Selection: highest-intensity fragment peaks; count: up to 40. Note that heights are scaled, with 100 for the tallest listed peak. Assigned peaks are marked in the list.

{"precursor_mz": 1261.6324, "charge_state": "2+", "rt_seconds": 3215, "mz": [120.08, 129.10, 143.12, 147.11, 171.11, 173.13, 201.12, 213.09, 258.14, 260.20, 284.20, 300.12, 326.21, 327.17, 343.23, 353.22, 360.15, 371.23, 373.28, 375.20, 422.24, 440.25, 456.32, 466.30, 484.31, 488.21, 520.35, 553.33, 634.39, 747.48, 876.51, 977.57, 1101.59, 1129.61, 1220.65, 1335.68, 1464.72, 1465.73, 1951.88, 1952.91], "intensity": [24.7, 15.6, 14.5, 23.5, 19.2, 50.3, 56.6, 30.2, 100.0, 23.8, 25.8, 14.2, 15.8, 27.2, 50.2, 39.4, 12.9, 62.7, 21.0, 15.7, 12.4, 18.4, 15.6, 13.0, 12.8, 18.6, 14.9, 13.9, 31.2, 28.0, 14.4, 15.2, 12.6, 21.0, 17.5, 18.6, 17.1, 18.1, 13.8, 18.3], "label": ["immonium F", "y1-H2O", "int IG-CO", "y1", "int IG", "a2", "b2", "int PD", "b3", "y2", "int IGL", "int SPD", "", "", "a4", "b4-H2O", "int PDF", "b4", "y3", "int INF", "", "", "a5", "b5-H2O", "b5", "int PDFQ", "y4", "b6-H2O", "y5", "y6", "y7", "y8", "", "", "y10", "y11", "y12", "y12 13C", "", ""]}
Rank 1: SIGLLSPDFQEDNETEINFLLK [99%]
PTMs: none | Chemical formula: C113H176N26O39 | Calculated mass: 2521.2588 Da | Precursor mass error: -3.4 ppm | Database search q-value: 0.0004 | Protein: Angiotensin-converting enzyme 2 (ACE2, Q9BYF1) | Position in protein: 420-441

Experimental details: Derived from Homo sapiens. Experimental condition: strain: HEK293T; material: cell lysate; genotype: Flag-ACE2 overexpression; treatment: bait: Flag-ACE2; extract: anti-FLAG M2 immunoprecipitation, whole gel lane. Digestion enzyme: trypsin. Mass spectrometer: Q Exactive HF. Fragmentation method: HCD.